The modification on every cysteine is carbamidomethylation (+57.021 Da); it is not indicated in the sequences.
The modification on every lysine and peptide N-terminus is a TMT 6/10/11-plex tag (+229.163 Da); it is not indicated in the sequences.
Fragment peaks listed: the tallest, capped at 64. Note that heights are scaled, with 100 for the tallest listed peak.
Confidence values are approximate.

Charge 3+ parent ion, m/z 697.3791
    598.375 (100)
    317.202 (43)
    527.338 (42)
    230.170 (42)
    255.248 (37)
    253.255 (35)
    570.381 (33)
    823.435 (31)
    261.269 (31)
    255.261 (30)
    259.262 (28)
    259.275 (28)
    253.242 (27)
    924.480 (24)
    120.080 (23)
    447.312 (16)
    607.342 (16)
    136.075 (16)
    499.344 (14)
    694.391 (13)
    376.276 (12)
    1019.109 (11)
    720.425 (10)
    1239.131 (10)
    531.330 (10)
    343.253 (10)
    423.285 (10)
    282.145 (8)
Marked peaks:
376.276,y1
447.312,y2
607.342,y3
720.425,y4
343.253,b1
531.330,b3
694.391,b4
823.435,b5
924.480,b6
120.080,Imm-F
136.075,Imm-Y
230.170,cleaved tag
Ranking:
1) ITSYETPTTFLCAK (99%)
Modified residues: only the fixed ones | Backbone bonds with an ion: 9 of 13 | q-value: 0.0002

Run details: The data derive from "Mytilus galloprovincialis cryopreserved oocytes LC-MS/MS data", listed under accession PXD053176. Organism of origin: Mytilus galloprovincialis. The sample: material: oocytes; multiplexed conditions: seawater control, DMSO 1.5 M, ethylene glycol 1.5 M, each cryoprotectant with flash freezing or monitored slow freezing; fraction: 6. Proteolysis: trypsin. Spectra were acquired on LTQ Orbitrap Elite.